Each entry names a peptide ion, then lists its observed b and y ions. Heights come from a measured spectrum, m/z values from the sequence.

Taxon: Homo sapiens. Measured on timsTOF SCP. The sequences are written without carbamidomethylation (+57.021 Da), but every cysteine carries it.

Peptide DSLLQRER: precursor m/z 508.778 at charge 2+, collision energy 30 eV
m/z=304.162, I=0.82 <y2>
m/z=316.150, I=0.57 <b3>
m/z=429.234, I=1.00 <b4>
m/z=460.263, I=0.46 <y3>
m/z=588.321, I=0.55 <y4>
m/z=701.405, I=0.39 <y5>
m/z=713.394, I=0.59 <b6>
m/z=814.489, I=0.59 <y6>
m/z=842.437, I=0.49 <b7>
m/z=901.521, I=0.43 <y7>

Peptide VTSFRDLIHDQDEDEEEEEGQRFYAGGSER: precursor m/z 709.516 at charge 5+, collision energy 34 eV
m/z=448.215, I=0.30 <y4>
m/z=505.237, I=0.63 <y5>
m/z=521.757, I=0.43 <y9^2>
m/z=576.274, I=0.39 <y6>
m/z=585.786, I=0.48 <y10^2>
m/z=614.297, I=0.54 <y11^2>
m/z=678.818, I=0.67 <y12^2>
m/z=706.352, I=0.23 <b6>
m/z=714.349, I=0.65 <b12^2>
m/z=739.337, I=0.37 <y7>
m/z=743.339, I=0.40 <y13^2>
m/z=778.871, I=0.36 <b13^2>
m/z=807.861, I=0.21 <y14^2>
m/z=836.384, I=1.00 <b14^2>
m/z=872.382, I=0.32 <y15^2>
m/z=900.905, I=0.92 <b15^2>
m/z=932.520, I=0.19 <b8>
m/z=965.427, I=0.45 <b16^2>
m/z=1029.948, I=0.38 <b17^2>
m/z=1184.606, I=0.26 <b10>

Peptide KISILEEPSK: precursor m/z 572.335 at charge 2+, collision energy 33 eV
m/z=242.186, I=0.46 <b2>
m/z=329.218, I=0.46 <b3>
m/z=331.198, I=0.90 <y3>
m/z=442.302, I=0.36 <b4>
m/z=460.240, I=0.53 <y4>
m/z=555.386, I=0.47 <b5>
m/z=589.283, I=0.58 <y5>
m/z=684.429, I=0.71 <b6>
m/z=702.367, I=0.64 <y6>
m/z=813.472, I=0.45 <b7>
m/z=815.451, I=0.48 <y7>
m/z=902.483, I=0.84 <y8>
m/z=997.556, I=0.24 <b9>
m/z=1015.567, I=1.00 <y9>

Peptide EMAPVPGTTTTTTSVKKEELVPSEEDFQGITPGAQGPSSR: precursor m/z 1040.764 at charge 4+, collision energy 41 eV
m/z=261.090, I=0.97 <b2>
m/z=332.127, I=0.58 <b3>
m/z=428.717, I=0.87 <y9^2>
m/z=429.180, I=0.42 <b4>
m/z=446.236, I=0.72 <y4>
m/z=479.241, I=0.96 <y10^2>
m/z=503.257, I=0.74 <y5>
m/z=528.249, I=1.00 <b5>
m/z=535.783, I=0.66 <y11^2>
m/z=564.294, I=0.61 <y12^2>
m/z=625.301, I=0.71 <b6>
m/z=628.323, I=0.75 <y13^2>
m/z=631.316, I=0.41 <y6>
m/z=702.353, I=0.34 <y7>
m/z=759.371, I=0.72 <y15^2>
m/z=856.427, I=0.84 <y9>
m/z=930.475, I=0.44 <b18^2>
m/z=957.475, I=0.51 <y10>
m/z=980.456, I=0.97 <y19^2>
m/z=1070.559, I=0.06 <y11>
m/z=1127.580, I=0.34 <y12>
m/z=1255.639, I=0.43 <y13>
m/z=1402.707, I=0.41 <y14>
m/z=1517.734, I=0.44 <y15>
m/z=1646.777, I=0.80 <y16>

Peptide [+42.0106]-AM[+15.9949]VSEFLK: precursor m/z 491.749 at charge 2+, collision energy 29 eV
m/z=260.197, I=0.15 <y2>
m/z=261.090, I=0.61 <b2>
m/z=360.159, I=0.21 <b3>
m/z=407.265, I=0.71 <y3>
m/z=447.191, I=0.18 <b4>
m/z=536.308, I=0.13 <y4>
m/z=576.233, I=0.12 <b5>
m/z=623.340, I=1.00 <y5>
m/z=722.408, I=0.45 <y6>
m/z=723.302, I=0.16 <b6>
m/z=869.444, I=0.25 <y7>

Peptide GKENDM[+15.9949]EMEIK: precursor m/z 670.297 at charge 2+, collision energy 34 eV
m/z=260.197, I=1.00 <y2>
m/z=389.239, I=0.70 <y3>
m/z=429.209, I=0.65 <b4>
m/z=520.280, I=0.78 <y4>
m/z=544.236, I=0.73 <b5>
m/z=796.358, I=0.70 <y6>
m/z=1154.470, I=0.92 <y9>

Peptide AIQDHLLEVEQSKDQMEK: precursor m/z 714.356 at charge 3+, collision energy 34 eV
m/z=407.196, I=0.55 <y3>
m/z=428.214, I=0.69 <b4>
m/z=433.208, I=0.80 <y7^2>
m/z=460.745, I=0.55 <b8^2>
m/z=497.237, I=0.50 <y8^2>
m/z=510.280, I=0.81 <b9^2>
m/z=535.254, I=0.82 <y4>
m/z=561.758, I=0.66 <y9^2>
m/z=565.273, I=0.54 <b5>
m/z=611.293, I=0.68 <y10^2>
m/z=650.281, I=0.35 <y5>
m/z=678.357, I=0.63 <b6>
m/z=682.346, I=0.90 <b12^2>
m/z=732.356, I=0.87 <y12^2>
m/z=778.376, I=0.36 <y6>
m/z=788.898, I=0.69 <y13^2>
m/z=791.441, I=0.17 <b7>
m/z=803.907, I=0.52 <b14^2>
m/z=857.427, I=0.66 <y14^2>
m/z=865.408, I=0.17 <y7>
m/z=867.936, I=0.60 <b15^2>
m/z=920.484, I=0.48 <b8>
m/z=978.970, I=0.48 <y16^2>
m/z=993.467, I=1.00 <y8>
m/z=997.978, I=0.49 <b17^2>
m/z=1019.552, I=0.40 <b9>
m/z=1035.512, I=0.46 <y17^2>
m/z=1122.510, I=0.42 <y9>

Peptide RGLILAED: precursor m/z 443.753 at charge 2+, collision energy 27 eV
m/z=327.214, I=0.57 <b3>
m/z=334.124, I=0.56 <y3>
m/z=440.298, I=0.88 <b4>
m/z=553.382, I=1.00 <b5>
m/z=624.419, I=0.85 <b6>
m/z=753.462, I=0.58 <b7>

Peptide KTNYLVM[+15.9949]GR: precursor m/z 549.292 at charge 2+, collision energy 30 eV
m/z=478.244, I=0.43 <y4>
m/z=591.328, I=0.17 <y5>
m/z=620.340, I=0.63 <b5>
m/z=719.409, I=0.49 <b6>
m/z=754.392, I=0.40 <y6>
m/z=866.444, I=0.52 <b7>
m/z=868.435, I=0.31 <y7>
m/z=969.482, I=1.00 <y8>

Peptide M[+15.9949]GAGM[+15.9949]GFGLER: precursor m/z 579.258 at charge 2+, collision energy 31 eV
m/z=276.101, I=0.75 <b3>
m/z=304.162, I=0.46 <y2>
m/z=333.123, I=0.71 <b4>
m/z=474.267, I=1.00 <y4>
m/z=480.158, I=0.60 <b5>
m/z=537.180, I=0.72 <b6>
m/z=621.336, I=0.30 <y5>
m/z=678.357, I=0.80 <y6>
m/z=684.248, I=0.47 <b7>
m/z=825.392, I=0.65 <y7>
m/z=882.414, I=0.76 <y8>
m/z=953.451, I=0.77 <y9>
m/z=1010.472, I=0.47 <y10>

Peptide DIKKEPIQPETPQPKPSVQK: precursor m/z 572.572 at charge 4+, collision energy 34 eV
m/z=392.240, I=1.00 <y7^2>
m/z=485.308, I=0.56 <b4>
m/z=504.795, I=0.83 <y9^2>
m/z=558.325, I=0.76 <y5>
m/z=614.351, I=0.35 <b5>
m/z=640.348, I=0.80 <b11^2>
m/z=668.367, I=0.79 <y12^2>
m/z=1008.584, I=0.62 <y9>

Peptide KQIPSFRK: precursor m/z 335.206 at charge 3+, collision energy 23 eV
m/z=257.161, I=0.37 <b2>
m/z=303.214, I=0.38 <y2>
m/z=317.687, I=0.48 <y5^2>
m/z=370.245, I=0.57 <b3>
m/z=374.229, I=0.72 <y6^2>
m/z=429.253, I=0.46 <b7^2>
m/z=450.282, I=0.74 <y3>
m/z=467.298, I=0.48 <b4>
m/z=537.314, I=0.83 <y4>
m/z=634.367, I=1.00 <y5>
m/z=747.451, I=0.27 <y6>